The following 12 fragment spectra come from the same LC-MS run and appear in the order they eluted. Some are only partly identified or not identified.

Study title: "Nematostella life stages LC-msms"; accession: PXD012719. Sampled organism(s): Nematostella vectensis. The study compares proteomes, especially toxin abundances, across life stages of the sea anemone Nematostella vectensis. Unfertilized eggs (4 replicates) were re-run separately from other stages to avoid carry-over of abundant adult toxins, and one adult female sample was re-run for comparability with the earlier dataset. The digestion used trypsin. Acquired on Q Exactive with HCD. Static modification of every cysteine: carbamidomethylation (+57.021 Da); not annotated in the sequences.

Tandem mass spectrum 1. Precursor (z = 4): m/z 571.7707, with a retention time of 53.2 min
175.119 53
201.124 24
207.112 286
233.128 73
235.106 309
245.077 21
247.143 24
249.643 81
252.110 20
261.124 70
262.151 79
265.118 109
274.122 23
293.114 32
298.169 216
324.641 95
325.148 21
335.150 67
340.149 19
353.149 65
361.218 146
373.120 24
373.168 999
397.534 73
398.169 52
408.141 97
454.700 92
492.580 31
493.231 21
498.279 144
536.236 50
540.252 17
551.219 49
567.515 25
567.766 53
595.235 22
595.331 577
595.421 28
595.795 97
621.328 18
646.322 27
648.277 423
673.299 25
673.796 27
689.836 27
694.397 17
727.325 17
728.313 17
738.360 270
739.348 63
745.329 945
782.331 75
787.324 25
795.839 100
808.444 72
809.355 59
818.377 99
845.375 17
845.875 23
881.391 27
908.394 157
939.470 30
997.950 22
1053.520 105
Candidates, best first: {"KYEDICPSTHNMNVPHVSR": "almost certain, 99%"}
Mods: only the fixed ones
Formula: C96H150N30O31S2
Species: Nematostella vectensis
Fragment ions:
ion	m/z
y5	595.331
y13^2	738.360
y5^2	298.169
y3	361.218
y4	498.279
y9	1053.520
b13^2	795.839
y14^2	818.377
internal YED	408.141
y10^2	595.795
y4^2	249.643
y2	262.151
y10^3	397.534
y7	808.444
b6	809.355
y1	175.119
precursor-17^4 isotope	567.766
b4	536.236
y13^3	492.580
y11^2	646.322
b11^2 isotope	673.796
y12^2	689.836
b13-17^2	787.324
b11^2	673.299
precursor-17^4	567.515
b14^2 isotope	845.875
b14^2	845.375
y6	694.397

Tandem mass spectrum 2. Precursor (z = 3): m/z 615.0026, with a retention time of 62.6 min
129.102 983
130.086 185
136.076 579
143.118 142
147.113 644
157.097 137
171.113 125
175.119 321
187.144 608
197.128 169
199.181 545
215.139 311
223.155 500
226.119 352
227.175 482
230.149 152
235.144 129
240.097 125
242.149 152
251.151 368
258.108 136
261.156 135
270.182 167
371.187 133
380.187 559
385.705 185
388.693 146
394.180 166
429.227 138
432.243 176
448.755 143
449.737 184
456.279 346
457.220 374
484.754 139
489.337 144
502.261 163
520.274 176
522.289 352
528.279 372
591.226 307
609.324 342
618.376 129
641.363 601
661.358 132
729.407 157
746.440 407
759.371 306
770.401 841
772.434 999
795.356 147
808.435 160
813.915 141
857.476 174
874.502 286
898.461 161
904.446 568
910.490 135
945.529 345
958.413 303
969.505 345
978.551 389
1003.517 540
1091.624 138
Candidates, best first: {"LREELEQAQQELTKK": "almost certain, 99%"}
Mods: none
Formula: C78H135N23O28
Species: Nematostella vectensis
Fragment ions:
ion	m/z
y1-18	129.102
b6	770.401
y1	147.113
b5	641.363
y6	746.440
b4	528.279
y8	945.529
b8	969.505
precursor-17^3	609.324
y7	874.502
y1-17	130.086
b6^2	385.705
b7^2	449.737
y7-17	857.476
b7	898.461
y6-17	729.407
y4	489.337
y5	618.376

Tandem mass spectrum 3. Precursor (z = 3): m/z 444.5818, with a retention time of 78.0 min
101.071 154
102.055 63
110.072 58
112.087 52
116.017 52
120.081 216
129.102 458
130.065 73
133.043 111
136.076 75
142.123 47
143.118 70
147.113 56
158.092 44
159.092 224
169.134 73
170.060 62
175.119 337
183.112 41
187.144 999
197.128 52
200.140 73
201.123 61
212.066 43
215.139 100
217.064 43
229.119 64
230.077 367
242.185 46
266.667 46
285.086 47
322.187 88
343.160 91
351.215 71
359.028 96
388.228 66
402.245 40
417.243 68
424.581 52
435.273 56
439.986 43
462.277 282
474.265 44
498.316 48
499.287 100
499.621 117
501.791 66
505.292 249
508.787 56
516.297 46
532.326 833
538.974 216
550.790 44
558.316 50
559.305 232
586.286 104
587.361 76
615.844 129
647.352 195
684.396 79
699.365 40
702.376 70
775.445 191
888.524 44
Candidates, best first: {"TLDNIKDPLFR": "almost certain, 99%"}
Mods: none
Formula: C60H98N16O18
Fragment ions:
ion	m/z
a2	187.144
y4	532.326
internal DN	230.077
y1	175.119
y9^2	559.305
imm F	120.081
y5	647.352
y6	775.445
y10^2	615.844
b2	215.139
internal LDN	343.160
y2	322.187
y8^2	501.791
y6^2	388.228
internal LD	229.119
internal LD-28	201.123
y3	435.273
b2-18	197.128
imm R-17	112.087
internal IK	242.185
y4^2	266.667
y1-17	158.092
y7	888.524
y9-17^2	550.790

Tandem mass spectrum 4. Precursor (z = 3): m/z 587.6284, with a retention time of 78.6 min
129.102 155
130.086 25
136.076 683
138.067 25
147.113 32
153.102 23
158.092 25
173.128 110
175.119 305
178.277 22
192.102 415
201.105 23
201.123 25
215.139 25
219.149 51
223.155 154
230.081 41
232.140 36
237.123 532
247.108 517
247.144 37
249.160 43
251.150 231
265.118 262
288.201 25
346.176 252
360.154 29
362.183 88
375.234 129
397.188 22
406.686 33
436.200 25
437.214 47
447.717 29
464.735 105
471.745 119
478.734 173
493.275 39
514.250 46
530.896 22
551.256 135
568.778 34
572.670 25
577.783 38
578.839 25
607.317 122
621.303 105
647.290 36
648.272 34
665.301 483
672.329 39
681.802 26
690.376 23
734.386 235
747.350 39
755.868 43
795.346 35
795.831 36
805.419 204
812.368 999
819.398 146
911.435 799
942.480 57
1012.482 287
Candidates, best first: {"HLEINPDHAIMDSLR": "almost certain, 99%"}
Mods: none
Formula: C75H121N23O24S
Species: Nematostella vectensis
Fragment ions:
ion	m/z
y4-17^2	237.123
y1	175.119
y6	734.386
b2	251.150
y7	805.419
b8^2	478.734
a2	223.155
b7	819.398
y3	375.234
b5	607.317
y8^2	471.745
y5	621.303
b3-18	362.183
y8	942.480
internal DHAI	437.214
b9^2	514.250
y13^2	755.868
b4	493.275
y13-17^2	747.350
y10^2	577.783
b4^2	247.144
y10-18^2	568.778
y2	288.201
y1-17	158.092

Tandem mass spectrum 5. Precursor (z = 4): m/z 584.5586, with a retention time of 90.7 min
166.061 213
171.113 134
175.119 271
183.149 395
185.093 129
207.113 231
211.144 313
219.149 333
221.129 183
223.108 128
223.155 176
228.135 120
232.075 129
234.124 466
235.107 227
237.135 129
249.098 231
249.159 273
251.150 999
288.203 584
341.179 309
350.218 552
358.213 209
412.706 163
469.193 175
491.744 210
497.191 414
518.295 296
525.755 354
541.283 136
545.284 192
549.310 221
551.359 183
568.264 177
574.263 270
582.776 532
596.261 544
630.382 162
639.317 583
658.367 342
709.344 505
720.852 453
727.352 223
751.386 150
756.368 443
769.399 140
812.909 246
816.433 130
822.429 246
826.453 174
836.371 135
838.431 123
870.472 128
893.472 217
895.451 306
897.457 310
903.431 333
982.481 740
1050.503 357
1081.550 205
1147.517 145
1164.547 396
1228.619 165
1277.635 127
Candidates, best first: {"GINFHTVQPLFVSGGDDYKIK": "highly likely, 90%"}
Mods: none
Formula: C108H163N27O31
Species: Nematostella vectensis
Fragment ions:
ion	m/z
y9	982.481
b8	897.457
y8	895.451
y9^2	491.744
y10	1081.550
y4	551.359
y11	1228.619
b7-18	751.386
b7	769.399
y10^2	541.283
b2	171.113
y7	838.431

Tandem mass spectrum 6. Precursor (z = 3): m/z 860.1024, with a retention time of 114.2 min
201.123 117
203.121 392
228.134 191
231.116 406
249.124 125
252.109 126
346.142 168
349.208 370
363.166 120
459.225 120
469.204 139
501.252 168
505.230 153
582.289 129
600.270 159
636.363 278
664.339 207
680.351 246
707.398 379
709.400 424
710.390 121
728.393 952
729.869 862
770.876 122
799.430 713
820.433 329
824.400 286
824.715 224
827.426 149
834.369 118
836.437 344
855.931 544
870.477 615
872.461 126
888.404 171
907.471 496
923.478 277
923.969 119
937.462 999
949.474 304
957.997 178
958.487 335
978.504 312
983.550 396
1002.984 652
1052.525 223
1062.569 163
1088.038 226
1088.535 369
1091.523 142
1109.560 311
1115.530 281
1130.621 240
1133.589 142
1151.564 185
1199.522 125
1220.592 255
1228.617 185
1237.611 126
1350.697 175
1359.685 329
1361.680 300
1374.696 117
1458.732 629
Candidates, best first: {"NHCYISILNIIQGEVDPTQVHK": "highly likely, 90%"}
Mods: only the fixed ones
Formula: C113H180N32O35S
Species: Nematostella vectensis
Fragment ions:
ion	m/z
y6	709.400
y10	1109.560
b9	1115.530
y8	923.478
y11-17	1220.592
y9	1052.525
b10	1228.617
y12	1350.697
b7	888.404
b8^2	501.252
b2	252.109
y11	1237.611

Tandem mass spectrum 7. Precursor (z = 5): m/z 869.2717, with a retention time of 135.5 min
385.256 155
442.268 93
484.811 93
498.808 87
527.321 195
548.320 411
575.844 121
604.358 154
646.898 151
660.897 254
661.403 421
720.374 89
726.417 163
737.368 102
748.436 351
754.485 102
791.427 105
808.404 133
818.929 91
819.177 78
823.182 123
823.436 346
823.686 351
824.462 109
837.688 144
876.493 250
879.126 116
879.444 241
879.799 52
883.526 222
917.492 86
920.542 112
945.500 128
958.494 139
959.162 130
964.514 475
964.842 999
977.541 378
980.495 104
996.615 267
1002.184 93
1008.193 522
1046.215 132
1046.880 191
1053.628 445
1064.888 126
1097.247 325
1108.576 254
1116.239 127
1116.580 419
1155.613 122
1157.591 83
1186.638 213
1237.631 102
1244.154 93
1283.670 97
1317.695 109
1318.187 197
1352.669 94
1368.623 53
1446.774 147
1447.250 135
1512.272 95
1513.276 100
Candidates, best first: {"TKKPLSVELGPGIMGSIFDGIQRPLKDINEMTQSIYIPR": "almost certain, 99%"}
Mods: none
Formula: C194H321N51O57S2
Species: Nematostella vectensis
Fragment ions:
ion	m/z
y25^3 isotope	964.842
y26^3	1008.193
y25^3	964.514
b10	1053.628
y5	661.403
y30^3 isotope	1116.580
y4	548.320
y8	977.541
y6	748.436
y29^3	1097.247
b9	996.615
y9	1108.576
b13^2	660.897
y7	876.493
b8	883.526
y20^2	1186.638
y22^2 isotope	1318.187
b10^2	527.321
b14^2	726.417
y3	385.256
b12^2	604.358
y24^3	945.500
y30^3	1116.239
y28^3	1064.888
b11^2	575.844
y22^2	1317.695
y20^3	791.427
y10	1237.631
b7	754.485
y21^2	1244.154
b8^2	442.268
b9^2	498.808

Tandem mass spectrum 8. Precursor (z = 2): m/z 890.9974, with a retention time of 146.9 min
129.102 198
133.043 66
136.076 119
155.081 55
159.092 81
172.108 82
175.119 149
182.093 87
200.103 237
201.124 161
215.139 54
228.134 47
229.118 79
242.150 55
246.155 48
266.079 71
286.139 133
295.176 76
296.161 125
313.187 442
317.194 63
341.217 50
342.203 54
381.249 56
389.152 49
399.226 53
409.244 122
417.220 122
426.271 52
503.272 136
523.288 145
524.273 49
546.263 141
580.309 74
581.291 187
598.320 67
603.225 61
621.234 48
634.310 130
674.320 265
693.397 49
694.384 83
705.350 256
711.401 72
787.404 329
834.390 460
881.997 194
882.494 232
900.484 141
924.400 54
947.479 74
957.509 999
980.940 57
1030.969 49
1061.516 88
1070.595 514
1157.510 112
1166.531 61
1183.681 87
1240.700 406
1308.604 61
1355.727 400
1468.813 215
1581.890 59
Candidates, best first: {"QALLDGLLGLLQENQR": "almost certain, 99%"}
Mods: none
Formula: C77H133N23O25
Species: Nematostella vectensis
Fragment ions:
ion	m/z
y8	957.509
y9	1070.595
b3	313.187
y11	1240.700
y12	1355.727
y6	787.404
y5	674.320
b2	200.103
precursor-18^2 isotope	882.494
y13	1468.813
precursor-18^2	881.997
b6-17	581.291
internal LD-28	201.124
y1	175.119
b5-18	523.288
y7	900.484
y4	546.263
internal LDG	286.139
b3-17	296.161
b4-17	409.244
y3	417.220
b2-18	182.093
y10	1183.681
a2	172.108
internal LD	229.118
b3-18	295.176
b6-18	580.309
b7	711.401
b6	598.320
y14	1581.890
internal LQ	242.150
internal LLD	342.203
internal LLDG	399.226
b4	426.271
internal GLLG	341.217
b5-17	524.273
b7-18	693.397

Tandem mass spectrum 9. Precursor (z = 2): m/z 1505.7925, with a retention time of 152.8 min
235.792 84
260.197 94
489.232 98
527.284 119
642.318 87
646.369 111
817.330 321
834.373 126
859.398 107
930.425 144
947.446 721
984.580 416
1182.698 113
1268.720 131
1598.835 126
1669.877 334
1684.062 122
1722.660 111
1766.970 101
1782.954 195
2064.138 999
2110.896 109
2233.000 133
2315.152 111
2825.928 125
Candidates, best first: {"AYADALDNIPLALAENSGLNPIQTVADIK": "highly likely, 90%"}
Mods: none
Formula: C133H216N34O45
Fragment ions:
ion	m/z
y20	2064.138
b9	947.446
y9	984.580
y16	1669.877
b8-17	817.330
y17	1782.954
b9-17	930.425
y12	1268.720
y15	1598.835
b8	834.373
y6	646.369
y2	260.197

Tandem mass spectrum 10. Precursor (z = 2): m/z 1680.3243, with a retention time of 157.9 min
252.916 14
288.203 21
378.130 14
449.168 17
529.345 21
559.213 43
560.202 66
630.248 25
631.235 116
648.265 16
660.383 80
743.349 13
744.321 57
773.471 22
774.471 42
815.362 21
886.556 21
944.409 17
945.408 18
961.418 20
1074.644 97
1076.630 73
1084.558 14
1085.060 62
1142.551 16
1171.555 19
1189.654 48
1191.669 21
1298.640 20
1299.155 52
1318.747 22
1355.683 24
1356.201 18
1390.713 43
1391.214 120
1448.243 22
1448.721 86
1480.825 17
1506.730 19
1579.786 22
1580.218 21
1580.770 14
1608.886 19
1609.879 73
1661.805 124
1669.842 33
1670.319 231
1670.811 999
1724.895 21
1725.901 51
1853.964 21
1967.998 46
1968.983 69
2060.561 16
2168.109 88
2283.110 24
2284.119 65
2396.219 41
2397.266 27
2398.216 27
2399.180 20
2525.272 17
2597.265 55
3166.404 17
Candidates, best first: {"EAFDDAISELDSLQEESYKDSTLIMQLLR": "highly likely, 90%"}
Mods: none
Formula: C145H231N35O54S
Species: Nematostella vectensis
Fragment ions:
ion	m/z
b6-18	631.235
y9	1074.644
y5	660.383
b5-18	560.202
b7-18	744.321
y10	1189.654
y6	773.471
y2	288.203
y4	529.345
y7	886.556
y26^2	1506.730
y23^2	1356.201
y12	1480.825

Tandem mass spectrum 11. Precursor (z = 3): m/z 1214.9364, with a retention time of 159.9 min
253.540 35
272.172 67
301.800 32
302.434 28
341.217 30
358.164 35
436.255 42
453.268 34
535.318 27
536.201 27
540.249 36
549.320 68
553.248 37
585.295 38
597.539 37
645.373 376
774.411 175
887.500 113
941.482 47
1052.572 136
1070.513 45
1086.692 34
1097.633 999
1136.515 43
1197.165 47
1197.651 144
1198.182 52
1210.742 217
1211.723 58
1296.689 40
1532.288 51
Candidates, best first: {"GNQGTVSTEDCTPPLQVFGSDELLPLLEPLYPR": "about even, 60%"}
Fragment ions:
ion	m/z
y9	1097.633
y5	645.373
y10	1210.742
y6	774.411
y7	887.500
y9^2	549.320
y2	272.172
y21^2	1197.165
internal PPLQ	436.255
b6-17	540.249
internal DEL	358.164
internal ELLP	453.268
internal LQV	341.217

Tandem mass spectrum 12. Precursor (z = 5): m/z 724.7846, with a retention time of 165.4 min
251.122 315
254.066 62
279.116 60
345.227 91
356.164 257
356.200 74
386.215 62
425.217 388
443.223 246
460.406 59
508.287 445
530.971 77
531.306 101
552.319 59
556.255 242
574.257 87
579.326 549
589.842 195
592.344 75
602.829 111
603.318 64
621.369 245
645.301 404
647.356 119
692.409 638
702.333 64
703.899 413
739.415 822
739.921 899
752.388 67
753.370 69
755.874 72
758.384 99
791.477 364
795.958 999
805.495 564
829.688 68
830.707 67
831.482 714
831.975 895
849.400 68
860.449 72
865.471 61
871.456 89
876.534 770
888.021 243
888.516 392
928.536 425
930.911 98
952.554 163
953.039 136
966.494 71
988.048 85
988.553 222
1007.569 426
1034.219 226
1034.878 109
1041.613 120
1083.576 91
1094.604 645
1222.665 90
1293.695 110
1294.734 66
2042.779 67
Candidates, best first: {"EIMFTEEDVKFYLAELALALDHLHGLGIIYR": "highly likely, 90%"}
Mods: none
Formula: C169H259N39O47S
Species: Nematostella vectensis
Fragment ions:
ion	m/z
y14^2	795.958
y13^2 isotope	739.921
y13^2	739.415
y15^2	831.482
y8	928.536
y12^2	703.899
y16^2 isotope	888.516
y7	791.477
b3-18	356.164
y5	621.369
y16^2	888.021
y10^2	589.842
y17^2	952.554
y9	1041.613
y11^2	647.356
y11	1293.695
y14^3 isotope	531.306
y18^2	988.048
y14^3	530.971
y16^3	592.344
internal KFYL	552.319